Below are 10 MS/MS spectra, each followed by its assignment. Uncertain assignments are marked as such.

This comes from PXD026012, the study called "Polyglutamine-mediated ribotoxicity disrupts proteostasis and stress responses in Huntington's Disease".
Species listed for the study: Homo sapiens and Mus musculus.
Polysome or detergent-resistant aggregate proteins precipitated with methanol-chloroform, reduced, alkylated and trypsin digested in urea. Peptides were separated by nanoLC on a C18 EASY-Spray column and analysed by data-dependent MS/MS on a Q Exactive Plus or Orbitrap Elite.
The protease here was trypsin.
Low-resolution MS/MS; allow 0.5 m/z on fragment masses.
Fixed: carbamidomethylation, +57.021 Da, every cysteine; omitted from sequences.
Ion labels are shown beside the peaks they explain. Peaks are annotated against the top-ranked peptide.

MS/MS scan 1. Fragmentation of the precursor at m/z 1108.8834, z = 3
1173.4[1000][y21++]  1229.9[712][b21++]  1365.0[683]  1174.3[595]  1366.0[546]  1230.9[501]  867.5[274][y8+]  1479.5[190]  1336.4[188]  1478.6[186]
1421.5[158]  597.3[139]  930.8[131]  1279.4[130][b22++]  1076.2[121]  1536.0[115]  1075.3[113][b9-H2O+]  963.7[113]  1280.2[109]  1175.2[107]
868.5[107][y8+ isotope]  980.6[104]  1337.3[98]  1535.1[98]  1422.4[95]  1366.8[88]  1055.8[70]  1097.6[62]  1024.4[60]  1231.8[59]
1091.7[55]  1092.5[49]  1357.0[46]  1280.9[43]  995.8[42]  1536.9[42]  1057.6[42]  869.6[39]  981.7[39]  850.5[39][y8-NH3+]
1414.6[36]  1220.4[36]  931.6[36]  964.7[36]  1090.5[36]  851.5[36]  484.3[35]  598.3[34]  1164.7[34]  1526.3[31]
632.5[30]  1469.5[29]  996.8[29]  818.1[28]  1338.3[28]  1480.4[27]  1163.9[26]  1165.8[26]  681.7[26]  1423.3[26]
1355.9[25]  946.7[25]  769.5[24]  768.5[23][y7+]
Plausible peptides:
* M(ox)ENMAEEELLPLEKEEVEVAQVQVPTPAR (prob. 0.55)
* MENM(ox)AEEELLPLEKEEVEVAQVQVPTPAR (prob. 0.35)

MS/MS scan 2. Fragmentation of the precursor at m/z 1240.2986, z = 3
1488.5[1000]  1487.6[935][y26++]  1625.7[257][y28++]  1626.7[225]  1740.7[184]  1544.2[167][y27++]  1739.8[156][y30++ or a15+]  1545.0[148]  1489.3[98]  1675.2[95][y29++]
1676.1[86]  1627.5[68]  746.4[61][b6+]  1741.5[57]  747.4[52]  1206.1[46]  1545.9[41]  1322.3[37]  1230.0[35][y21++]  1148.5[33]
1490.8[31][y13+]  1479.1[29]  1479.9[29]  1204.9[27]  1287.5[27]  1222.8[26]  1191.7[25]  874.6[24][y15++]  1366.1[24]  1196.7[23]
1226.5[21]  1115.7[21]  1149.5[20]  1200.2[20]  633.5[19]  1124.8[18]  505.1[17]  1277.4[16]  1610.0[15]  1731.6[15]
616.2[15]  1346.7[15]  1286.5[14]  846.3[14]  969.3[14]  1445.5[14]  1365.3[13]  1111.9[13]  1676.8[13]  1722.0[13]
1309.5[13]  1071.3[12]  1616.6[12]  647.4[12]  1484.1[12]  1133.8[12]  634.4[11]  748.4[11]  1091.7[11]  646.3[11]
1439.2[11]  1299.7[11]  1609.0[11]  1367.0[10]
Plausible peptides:
* IQEVYIPFSAIYNTQGFKEPNIQTYLSGCPIK (prob. 0.90)

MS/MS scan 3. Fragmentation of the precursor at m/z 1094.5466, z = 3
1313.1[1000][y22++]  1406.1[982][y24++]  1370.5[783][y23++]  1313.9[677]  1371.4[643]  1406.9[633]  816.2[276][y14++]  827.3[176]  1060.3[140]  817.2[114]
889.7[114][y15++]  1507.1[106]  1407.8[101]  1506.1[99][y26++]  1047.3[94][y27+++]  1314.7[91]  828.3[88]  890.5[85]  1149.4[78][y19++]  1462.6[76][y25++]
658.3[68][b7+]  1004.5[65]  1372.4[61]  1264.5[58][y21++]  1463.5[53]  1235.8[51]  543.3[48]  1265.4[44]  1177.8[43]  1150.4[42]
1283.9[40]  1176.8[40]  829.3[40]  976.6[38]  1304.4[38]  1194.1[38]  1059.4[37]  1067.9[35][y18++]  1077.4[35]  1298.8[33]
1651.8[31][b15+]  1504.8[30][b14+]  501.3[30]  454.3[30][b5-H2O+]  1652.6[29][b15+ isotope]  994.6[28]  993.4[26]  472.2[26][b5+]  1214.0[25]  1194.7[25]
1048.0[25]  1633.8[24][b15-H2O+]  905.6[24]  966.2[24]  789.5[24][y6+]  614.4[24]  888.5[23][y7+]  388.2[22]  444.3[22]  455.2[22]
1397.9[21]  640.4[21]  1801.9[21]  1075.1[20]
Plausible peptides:
* AAESLADPTEYENLFPGLKEAFVVEEWVK (prob. 0.99)

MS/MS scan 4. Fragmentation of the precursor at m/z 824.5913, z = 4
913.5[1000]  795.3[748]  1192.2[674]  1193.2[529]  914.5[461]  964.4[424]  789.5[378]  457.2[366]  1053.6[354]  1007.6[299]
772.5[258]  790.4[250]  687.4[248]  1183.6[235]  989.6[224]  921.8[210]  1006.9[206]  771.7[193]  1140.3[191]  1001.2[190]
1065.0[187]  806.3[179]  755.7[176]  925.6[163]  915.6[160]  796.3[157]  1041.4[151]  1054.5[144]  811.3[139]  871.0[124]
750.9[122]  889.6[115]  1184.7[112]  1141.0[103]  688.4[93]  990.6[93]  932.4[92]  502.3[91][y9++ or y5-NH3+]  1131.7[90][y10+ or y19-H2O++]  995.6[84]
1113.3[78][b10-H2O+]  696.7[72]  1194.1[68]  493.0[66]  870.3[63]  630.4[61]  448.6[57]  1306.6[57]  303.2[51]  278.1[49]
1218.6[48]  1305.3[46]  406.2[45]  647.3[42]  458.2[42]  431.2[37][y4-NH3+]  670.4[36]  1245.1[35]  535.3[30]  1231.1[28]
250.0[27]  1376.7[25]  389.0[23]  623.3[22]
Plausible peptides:
* YDDDGMDGM(ox)DNERRPHFPQFSYSASGRE (prob. 0.55)
* YDDDGM(ox)DGMDNERRPHFPQFSYSASGRE (prob. 0.35)

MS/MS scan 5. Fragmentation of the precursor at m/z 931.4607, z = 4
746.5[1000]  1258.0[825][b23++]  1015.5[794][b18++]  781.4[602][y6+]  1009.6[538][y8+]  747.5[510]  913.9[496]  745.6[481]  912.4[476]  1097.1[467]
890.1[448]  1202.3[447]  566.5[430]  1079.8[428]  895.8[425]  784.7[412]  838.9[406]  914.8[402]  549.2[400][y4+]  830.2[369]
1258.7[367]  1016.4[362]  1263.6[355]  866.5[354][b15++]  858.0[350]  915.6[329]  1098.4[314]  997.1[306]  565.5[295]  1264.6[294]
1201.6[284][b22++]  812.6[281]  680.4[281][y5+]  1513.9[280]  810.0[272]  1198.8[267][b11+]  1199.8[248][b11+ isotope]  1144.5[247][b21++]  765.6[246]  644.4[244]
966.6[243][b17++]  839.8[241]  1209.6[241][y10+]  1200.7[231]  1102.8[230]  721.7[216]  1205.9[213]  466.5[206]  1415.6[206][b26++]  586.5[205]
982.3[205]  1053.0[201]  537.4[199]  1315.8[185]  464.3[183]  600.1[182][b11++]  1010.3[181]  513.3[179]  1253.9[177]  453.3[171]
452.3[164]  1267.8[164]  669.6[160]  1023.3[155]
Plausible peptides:
* IIGDGTRDPCLPYSWISPTTGIIISDLTMEMNR (prob. 0.90)

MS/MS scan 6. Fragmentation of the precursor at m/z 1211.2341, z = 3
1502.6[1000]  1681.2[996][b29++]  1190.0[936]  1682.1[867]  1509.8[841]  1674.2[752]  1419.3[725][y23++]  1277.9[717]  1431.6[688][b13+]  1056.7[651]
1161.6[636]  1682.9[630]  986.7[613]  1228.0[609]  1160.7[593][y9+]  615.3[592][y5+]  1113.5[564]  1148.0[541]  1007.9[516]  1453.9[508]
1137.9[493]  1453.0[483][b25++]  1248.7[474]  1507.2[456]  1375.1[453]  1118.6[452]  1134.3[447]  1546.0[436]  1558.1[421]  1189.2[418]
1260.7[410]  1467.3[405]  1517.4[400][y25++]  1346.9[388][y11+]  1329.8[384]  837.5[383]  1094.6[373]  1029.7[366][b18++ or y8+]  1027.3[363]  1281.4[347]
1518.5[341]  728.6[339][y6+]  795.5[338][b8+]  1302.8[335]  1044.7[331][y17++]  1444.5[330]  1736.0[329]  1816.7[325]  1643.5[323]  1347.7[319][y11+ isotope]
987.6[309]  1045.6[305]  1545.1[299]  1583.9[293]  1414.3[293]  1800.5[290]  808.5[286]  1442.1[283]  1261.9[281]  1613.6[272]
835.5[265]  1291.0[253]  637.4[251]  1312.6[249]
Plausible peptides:
* GTPPDMPVFTEQMIQQEQLDSVMDWLTNQPR (prob. 0.90)

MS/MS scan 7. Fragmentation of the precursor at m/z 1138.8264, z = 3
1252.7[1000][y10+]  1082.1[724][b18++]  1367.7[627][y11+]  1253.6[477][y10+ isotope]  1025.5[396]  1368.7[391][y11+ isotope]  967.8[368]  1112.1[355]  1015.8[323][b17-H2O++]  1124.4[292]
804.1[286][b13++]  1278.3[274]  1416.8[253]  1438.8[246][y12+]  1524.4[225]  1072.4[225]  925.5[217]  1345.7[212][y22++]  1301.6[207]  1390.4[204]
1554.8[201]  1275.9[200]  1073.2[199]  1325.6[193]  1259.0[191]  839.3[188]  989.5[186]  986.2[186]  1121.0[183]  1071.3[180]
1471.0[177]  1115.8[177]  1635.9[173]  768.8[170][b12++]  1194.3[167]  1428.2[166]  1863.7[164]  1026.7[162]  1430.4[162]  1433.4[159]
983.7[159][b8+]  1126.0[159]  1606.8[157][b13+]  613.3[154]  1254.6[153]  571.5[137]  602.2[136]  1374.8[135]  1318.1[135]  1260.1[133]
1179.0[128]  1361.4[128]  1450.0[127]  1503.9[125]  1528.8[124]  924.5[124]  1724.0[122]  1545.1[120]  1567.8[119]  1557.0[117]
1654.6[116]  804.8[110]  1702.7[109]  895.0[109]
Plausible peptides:
* EHM(ox)PTLEEFFEEAIEQADPENMVENEYK (prob. 0.90)

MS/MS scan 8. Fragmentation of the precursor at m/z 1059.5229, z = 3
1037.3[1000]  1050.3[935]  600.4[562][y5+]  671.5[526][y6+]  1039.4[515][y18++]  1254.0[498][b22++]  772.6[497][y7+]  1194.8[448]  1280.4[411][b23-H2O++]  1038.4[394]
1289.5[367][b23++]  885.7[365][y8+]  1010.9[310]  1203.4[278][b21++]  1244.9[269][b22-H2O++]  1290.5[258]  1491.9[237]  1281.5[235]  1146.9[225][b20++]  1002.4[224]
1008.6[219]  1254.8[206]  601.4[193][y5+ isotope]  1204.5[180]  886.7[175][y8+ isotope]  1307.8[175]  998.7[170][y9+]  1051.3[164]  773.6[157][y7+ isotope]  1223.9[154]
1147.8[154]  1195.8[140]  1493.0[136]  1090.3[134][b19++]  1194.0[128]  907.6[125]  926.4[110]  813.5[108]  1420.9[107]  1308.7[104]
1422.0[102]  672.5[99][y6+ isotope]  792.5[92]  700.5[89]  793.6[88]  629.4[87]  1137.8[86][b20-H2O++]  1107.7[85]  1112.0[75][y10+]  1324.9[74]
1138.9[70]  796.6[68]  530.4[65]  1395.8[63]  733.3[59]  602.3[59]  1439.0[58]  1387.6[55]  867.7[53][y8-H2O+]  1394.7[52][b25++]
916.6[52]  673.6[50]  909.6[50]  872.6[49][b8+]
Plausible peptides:
* ESGNPEEEKVAAEMWQSYLILTAPLSQR (prob. 0.90)

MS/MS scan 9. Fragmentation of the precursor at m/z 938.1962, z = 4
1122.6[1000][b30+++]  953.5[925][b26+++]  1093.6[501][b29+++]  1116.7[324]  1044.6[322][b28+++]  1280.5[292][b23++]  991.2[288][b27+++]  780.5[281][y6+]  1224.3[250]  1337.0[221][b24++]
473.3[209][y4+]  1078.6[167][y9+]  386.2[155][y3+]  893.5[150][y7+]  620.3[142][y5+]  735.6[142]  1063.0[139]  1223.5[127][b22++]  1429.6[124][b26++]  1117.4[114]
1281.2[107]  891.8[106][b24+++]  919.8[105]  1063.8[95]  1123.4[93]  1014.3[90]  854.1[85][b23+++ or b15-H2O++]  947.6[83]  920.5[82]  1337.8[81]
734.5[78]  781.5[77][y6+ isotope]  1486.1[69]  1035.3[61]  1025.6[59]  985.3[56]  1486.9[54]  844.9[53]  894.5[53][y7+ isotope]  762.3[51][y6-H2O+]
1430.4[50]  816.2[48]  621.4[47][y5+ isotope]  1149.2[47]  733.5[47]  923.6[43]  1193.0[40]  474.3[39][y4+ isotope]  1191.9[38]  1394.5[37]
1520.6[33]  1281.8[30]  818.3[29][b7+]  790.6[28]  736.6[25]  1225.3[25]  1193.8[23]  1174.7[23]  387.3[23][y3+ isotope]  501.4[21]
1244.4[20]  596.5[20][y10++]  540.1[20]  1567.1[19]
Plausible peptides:
* DGQAM(ox)LWDLNEGKHLYTLDGGDIINALCFSPNR (prob. 0.90)

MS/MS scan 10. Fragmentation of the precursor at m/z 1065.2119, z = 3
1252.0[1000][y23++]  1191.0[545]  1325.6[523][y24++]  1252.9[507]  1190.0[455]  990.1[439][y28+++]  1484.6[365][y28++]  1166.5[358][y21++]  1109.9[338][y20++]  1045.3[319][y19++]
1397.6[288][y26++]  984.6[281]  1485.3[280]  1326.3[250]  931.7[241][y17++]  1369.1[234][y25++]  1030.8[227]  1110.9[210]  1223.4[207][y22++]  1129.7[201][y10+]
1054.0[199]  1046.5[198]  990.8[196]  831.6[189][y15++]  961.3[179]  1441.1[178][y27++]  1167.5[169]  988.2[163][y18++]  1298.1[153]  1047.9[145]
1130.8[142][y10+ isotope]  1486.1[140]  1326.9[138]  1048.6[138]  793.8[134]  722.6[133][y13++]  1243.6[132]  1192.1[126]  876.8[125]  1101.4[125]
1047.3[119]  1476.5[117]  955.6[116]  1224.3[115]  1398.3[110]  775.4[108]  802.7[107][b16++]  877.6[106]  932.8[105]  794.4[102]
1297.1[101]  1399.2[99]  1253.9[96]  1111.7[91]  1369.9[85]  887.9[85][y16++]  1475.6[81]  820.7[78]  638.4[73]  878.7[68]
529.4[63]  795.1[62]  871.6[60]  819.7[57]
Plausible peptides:
* LLSSGSFGNLENLSLAFTNVTSACAEHLIK (prob. 0.99)